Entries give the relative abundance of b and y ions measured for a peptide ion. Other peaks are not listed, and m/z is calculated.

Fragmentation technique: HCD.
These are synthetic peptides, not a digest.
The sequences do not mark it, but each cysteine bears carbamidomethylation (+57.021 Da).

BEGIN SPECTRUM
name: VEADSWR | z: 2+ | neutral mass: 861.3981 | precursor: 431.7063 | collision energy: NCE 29
- 175.119 / 9 (y1)
- 229.118 / 31 (b2)
- 300.155 / 1 (b3)
- 361.198 / 4 (y2)
- 448.230 / 37 (y3)
- 563.257 / 16 (y4)
- 634.294 / 100 (y5)
- 763.337 / 51 (y6)
END SPECTRUM

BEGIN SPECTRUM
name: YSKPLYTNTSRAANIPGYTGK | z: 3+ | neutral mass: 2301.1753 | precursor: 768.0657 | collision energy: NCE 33
- 147.113 / 17 (y1)
- 204.134 / 28 (y2)
- 251.103 / 10 (b2)
- 305.182 / 32 (y3)
- 379.198 / 6 (b3)
- 468.245 / 10 (y4)
- 525.267 / 8 (y5)
- 578.288 / 4 (b10^2)
- 622.320 / 100 (y6)
- 735.404 / 5 (y7)
- 775.900 / 13 (y15^2)
- 849.446 / 4 (y8)
- 857.431 / 24 (y16^2)
- 913.973 / 15 (y17^2)
- 962.500 / 76 (y18^2)
- 1026.547 / 4 (y19^2)
- 1550.792 / 4 (y15)
END SPECTRUM

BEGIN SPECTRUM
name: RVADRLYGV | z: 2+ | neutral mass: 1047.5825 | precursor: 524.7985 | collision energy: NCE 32
- 118.086 / 16 (y1)
- 175.108 / 47 (y2)
- 256.177 / 5 (b2)
- 299.675 / 55 (b5^2)
- 327.214 / 8 (b3)
- 338.171 / 19 (y3)
- 356.217 / 18 (b6^2)
- 437.748 / 23 (b7^2)
- 442.241 / 100 (b4)
- 446.748 / 4 (y8^2)
- 451.255 / 2 (y4)
- 466.259 / 20 (b8^2)
- 598.342 / 2 (b5)
- 607.356 / 98 (y5)
- 722.383 / 9 (y6)
- 793.420 / 66 (y7)
- 892.489 / 61 (y8)
END SPECTRUM

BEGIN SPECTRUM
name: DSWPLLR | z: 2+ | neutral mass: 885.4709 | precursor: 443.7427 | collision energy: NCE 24
- 175.119 / 3 (y1)
- 203.066 / 4 (b2)
- 249.674 / 10 (y4^2)
- 288.203 / 2 (y2)
- 342.713 / 12 (y5^2)
- 389.146 / 2 (b3)
- 401.287 / 4 (y3)
- 498.340 / 100 (y4)
- 684.419 / 9 (y5)
END SPECTRUM

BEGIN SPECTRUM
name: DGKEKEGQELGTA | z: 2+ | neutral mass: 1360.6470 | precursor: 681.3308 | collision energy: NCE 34
- 173.056 / 20 (b2)
- 191.103 / 100 (y2)
- 248.124 / 26 (y3)
- 301.151 / 23 (b3)
- 430.193 / 40 (b4)
- 436.709 / 13 (b8^2)
- 501.230 / 56 (b9^2)
- 557.772 / 38 (b10^2)
- 558.288 / 40 (b5)
- 586.283 / 37 (b11^2)
- 623.817 / 19 (y12^2)
- 636.807 / 38 (b12^2)
- 687.331 / 29 (b6)
- 744.352 / 23 (b7)
- 872.411 / 35 (b8)
- 932.468 / 15 (y9)
- 1001.453 / 57 (b9)
- 1061.511 / 13 (y10)
- 1114.537 / 24 (b10)
- 1171.559 / 17 (b11)
END SPECTRUM

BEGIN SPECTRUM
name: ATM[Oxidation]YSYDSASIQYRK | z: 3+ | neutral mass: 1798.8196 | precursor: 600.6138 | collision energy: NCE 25
- 147.113 / 1 (y1)
- 173.092 / 14 (b2)
- 320.127 / 7 (b3)
- 397.730 / 3 (y6^2)
- 466.277 / 3 (y3)
- 476.764 / 5 (y8^2)
- 483.191 / 2 (b4)
- 534.278 / 5 (y9^2)
- 594.336 / 8 (y4)
- 615.809 / 18 (y10^2)
- 659.325 / 52 (y11^2)
- 707.420 / 2 (y5)
- 740.857 / 100 (y12^2)
- 794.452 / 6 (y6)
- 814.375 / 75 (y13^2)
- 864.898 / 4 (y14^2)
- 952.521 / 3 (y8)
- 1067.548 / 3 (y9)
END SPECTRUM

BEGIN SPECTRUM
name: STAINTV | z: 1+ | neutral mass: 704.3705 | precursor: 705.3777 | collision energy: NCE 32
- 189.087 / 9 (b2)
- 219.134 / 18 (y2)
- 260.124 / 100 (b3)
- 333.177 / 20 (y3)
- 373.208 / 31 (b4)
- 446.261 / 4 (y4)
- 487.251 / 7 (b5)
- 588.299 / 9 (b6)
END SPECTRUM

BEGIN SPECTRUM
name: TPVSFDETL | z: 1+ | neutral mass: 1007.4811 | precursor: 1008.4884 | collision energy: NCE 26
- 199.108 / 12 (b2)
- 233.150 / 4 (y2)
- 298.176 / 32 (b3)
- 385.208 / 44 (b4)
- 477.219 / 6 (y4)
- 532.277 / 22 (b5)
- 624.288 / 8 (y5)
- 647.304 / 81 (b6)
- 711.320 / 31 (y6)
- 776.346 / 100 (b7)
- 877.394 / 61 (b8)
- 907.441 / 26 (y8)
END SPECTRUM

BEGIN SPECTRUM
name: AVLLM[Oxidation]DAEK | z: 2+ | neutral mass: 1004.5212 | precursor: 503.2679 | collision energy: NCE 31
- 147.113 / 7 (y1)
- 171.113 / 60 (b2)
- 276.155 / 4 (y2)
- 284.197 / 15 (b3)
- 347.193 / 13 (y3)
- 361.673 / 5 (y6^2)
- 418.215 / 23 (y7^2)
- 462.219 / 13 (y4)
- 467.749 / 1 (y8^2)
- 609.255 / 55 (y5)
- 659.343 / 6 (b6)
- 722.339 / 71 (y6)
- 835.423 / 100 (y7)
- 934.491 / 2 (y8)
END SPECTRUM

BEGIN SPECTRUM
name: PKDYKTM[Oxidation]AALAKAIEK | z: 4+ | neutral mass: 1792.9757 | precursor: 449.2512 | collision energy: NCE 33
- 147.113 / 100 (y1)
- 226.155 / 63 (b2)
- 230.642 / 3 (y4^2)
- 245.134 / 2 (b6^3)
- 276.155 / 37 (y2)
- 294.689 / 6 (y5^2)
- 316.674 / 7 (b5^2)
- 330.208 / 8 (y6^2)
- 341.182 / 25 (b3)
- 367.198 / 6 (b6^2)
- 386.750 / 5 (y7^2)
- 388.222 / 3 (y11^3)
- 389.239 / 24 (y3)
- 422.269 / 6 (y8^2)
- 430.920 / 5 (y12^3)
- 440.715 / 3 (b7^2)
- 457.787 / 7 (y9^2)
- 460.277 / 65 (y4)
- 469.255 / 5 (b13^3)
- 476.234 / 15 (b8^2)
- 485.274 / 12 (y13^3)
- 504.245 / 5 (b4)
- 511.752 / 26 (b9^2)
- 523.617 / 9 (y14^3)
- 531.305 / 3 (y10^2)
- 566.315 / 10 (y15^3)
- 568.294 / 14 (b10^2)
- 581.829 / 10 (y11^2)
- 588.372 / 17 (y5)
- 603.813 / 7 (b11^2)
- 632.340 / 7 (b5)
- 645.876 / 6 (y12^2)
- 659.409 / 21 (y6)
- 703.379 / 5 (b13^2)
- 727.408 / 4 (y13^2)
- 733.388 / 6 (b6)
- 772.493 / 13 (y7)
- 784.921 / 4 (y14^2)
- 843.530 / 4 (y8)
- 914.567 / 5 (y9)
- 1022.498 / 2 (b9)
END SPECTRUM

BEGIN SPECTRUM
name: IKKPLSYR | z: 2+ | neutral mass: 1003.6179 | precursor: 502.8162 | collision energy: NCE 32
- 175.119 / 7 (y1)
- 242.186 / 13 (b2)
- 318.179 / 2 (y5^2)
- 370.281 / 3 (b3)
- 382.227 / 20 (y6^2)
- 425.214 / 2 (y3)
- 446.274 / 12 (y7^2)
- 538.298 / 3 (y4)
- 635.351 / 100 (y5)
- 763.446 / 44 (y6)
- 891.541 / 2 (y7)
END SPECTRUM

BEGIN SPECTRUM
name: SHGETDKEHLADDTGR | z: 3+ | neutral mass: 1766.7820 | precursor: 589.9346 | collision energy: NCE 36
- 175.119 / 10 (y1)
- 225.098 / 100 (b2)
- 232.140 / 3 (y2)
- 282.120 / 10 (b3)
- 333.188 / 57 (y3)
- 411.162 / 7 (b4)
- 442.715 / 22 (y8^2)
- 448.215 / 24 (y4)
- 507.236 / 2 (y9^2)
- 511.220 / 6 (b9^2)
- 563.242 / 20 (y5)
- 567.762 / 3 (b10^2)
- 571.283 / 15 (y10^2)
- 627.237 / 6 (b6)
- 628.797 / 5 (y11^2)
- 634.279 / 87 (y6)
- 660.794 / 2 (b12^2)
- 679.321 / 11 (y12^2)
- 743.842 / 2 (y13^2)
- 747.363 / 70 (y7)
- 755.332 / 2 (b7)
- 772.353 / 52 (y14^2)
- 797.342 / 13 (b15^2)
- 884.422 / 42 (y8)
- 1013.465 / 19 (y9)
- 1256.587 / 3 (y11)
END SPECTRUM